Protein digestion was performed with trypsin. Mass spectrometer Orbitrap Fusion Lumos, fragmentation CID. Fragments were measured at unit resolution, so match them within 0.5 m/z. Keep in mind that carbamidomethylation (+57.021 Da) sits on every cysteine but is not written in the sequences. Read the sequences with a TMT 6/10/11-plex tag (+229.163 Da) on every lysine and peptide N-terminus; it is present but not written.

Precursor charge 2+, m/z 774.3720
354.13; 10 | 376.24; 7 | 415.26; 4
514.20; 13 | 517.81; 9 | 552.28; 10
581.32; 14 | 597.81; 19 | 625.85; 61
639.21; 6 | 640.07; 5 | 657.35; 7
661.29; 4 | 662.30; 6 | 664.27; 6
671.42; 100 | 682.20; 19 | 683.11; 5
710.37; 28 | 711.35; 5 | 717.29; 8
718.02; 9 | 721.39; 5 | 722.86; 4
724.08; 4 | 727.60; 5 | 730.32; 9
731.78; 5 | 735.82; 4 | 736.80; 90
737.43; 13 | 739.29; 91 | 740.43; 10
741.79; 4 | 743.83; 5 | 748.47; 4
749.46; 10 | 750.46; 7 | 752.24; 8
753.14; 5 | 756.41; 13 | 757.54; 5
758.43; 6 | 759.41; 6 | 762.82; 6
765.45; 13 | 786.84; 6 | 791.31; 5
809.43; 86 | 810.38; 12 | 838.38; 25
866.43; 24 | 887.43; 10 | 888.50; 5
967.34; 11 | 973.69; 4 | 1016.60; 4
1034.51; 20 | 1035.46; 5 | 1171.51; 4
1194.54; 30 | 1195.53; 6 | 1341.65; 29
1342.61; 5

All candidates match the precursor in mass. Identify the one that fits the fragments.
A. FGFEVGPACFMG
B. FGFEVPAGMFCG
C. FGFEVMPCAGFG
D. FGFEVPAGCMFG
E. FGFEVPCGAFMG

Answer: A

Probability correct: 0.99
Matched peaks: 354.13 y3 +FMG | 514.20 y4 +C | 682.20 y6 +PA | 739.29 y7 +G | 838.38 y8 +V | 967.34 y9 +E | 1171.51 y11 +GF | 581.32 b3 +FGF | 710.37 b4 +E | 809.43 b5 +V | 866.43 b6 +G | 1034.51 b8 +PA | 1194.54 b9 +C | 1341.65 b10 +F | 664.27 y6-H2O | 1016.60 b8-H2O | 765.45 parent-H2O^2+ | 683.11 y6 isotope | 711.35 b4 isotope | 740.43 y7 isotope | 810.38 b5 isotope | 1035.46 b8 isotope | 1195.53 b9 isotope | 1342.61 b10 isotope